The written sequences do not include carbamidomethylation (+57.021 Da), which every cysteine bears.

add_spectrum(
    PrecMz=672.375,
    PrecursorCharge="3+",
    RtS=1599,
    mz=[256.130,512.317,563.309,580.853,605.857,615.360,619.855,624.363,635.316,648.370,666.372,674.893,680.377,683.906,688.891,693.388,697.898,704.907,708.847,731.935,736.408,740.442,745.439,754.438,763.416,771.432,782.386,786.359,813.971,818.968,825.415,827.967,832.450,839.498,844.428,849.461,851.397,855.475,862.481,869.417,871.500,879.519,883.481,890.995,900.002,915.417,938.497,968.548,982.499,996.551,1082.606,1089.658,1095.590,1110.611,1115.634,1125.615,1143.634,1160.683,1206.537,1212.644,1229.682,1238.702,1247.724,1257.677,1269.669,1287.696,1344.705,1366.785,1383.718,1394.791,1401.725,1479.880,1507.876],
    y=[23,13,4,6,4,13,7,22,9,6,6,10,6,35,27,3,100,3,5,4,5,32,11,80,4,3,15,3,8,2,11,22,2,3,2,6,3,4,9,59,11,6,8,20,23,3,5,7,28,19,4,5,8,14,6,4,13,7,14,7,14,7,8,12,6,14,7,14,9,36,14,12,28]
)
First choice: VGLKNPNRPIASFIFSGPT
Match probability: 0.99
Lower-ranked matches: none in contention
Chemical formula: C93H147N25O25; Bond coverage: 10 of 18; Neutral mass: 2014.103 Da; Order not shown by the fragments: V1-N5, P6-R8, P9-I10, P18-T19
Fragment assignments: [(512.317, "b5"), (879.519, "b8"), (1089.658, "b10"), (1160.683, "b11"), (580.853, "b11^2+"), (1247.724, "b12"), (624.363, "b12^2+"), (1394.791, "b13"), (697.898, "b13^2+"), (1507.876, "b14"), (754.438, "b14^2+"), (827.967, "b15^2+"), (871.500, "b16^2+"), (900.002, "b17^2+"), (256.130, "y3-18"), (862.481, "b8-17"), (615.360, "b12-18^2+"), (688.891, "b13-18^2+"), (745.439, "b14-18^2+"), (818.968, "b15-18^2+"), (890.995, "b17-18^2+"), (1479.880, "a14"), (666.372, "precursor-18^3+")]

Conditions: Species of origin: Arabidopsis thaliana. Sample details: material: rosette leaf, StrepTactin affinity eluate. Enzymatic digestion was performed using trypsin. Measurements were performed with Q Exactive as the instrument.